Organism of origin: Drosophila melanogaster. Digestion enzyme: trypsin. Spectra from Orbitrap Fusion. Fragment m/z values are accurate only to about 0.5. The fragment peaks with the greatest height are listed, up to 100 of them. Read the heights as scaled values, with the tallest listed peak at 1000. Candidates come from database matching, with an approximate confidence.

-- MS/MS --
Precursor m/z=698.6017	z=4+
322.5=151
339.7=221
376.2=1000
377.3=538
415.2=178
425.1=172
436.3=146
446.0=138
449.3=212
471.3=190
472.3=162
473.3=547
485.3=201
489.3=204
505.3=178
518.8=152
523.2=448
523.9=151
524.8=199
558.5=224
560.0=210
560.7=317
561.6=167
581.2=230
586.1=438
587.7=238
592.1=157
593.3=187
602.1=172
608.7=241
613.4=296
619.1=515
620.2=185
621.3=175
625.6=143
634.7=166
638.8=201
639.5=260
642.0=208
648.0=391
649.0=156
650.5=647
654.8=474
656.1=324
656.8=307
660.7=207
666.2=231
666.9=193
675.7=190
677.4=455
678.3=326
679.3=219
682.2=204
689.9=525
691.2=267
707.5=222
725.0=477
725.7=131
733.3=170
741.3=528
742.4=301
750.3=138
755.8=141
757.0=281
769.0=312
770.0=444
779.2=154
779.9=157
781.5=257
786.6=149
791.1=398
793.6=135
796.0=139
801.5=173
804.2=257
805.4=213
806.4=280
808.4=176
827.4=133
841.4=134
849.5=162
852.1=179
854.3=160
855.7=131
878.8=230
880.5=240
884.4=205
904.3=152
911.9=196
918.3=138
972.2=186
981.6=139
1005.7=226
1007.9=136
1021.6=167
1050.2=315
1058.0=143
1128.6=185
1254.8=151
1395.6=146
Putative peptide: (tmt)-IQPSQQGGGTAGPS(ph)PPSSGGGPGFK(tmt) (75%) or (tmt)-IQPS(ph)QQGGGTAGPSPPSSGGGPGFK(tmt) (10%) or (tmt)-IQPSQQGGGTAGPSPPS(ph)SGGGPGFK(tmt) (5%) or (tmt)-IQPSQQGGGTAGPSPPSS(ph)GGGPGFK(tmt) (5%)
From protein: P-element somatic inhibitor, isoform E (Psi, A0ACD4DAQ1); Location: 29-53; Protein's organism: Drosophila melanogaster
Fragment ions for the first candidate:
- y1, 376.2
- b2, 471.3
- y2, 523.2
- b12²⁺, 656.1
- y4, 677.4
- y13²⁺, 741.3
- y14²⁺, 769.0
- y6, 791.1
- b21²⁺ or b22-H3PO4²⁺, 1058.0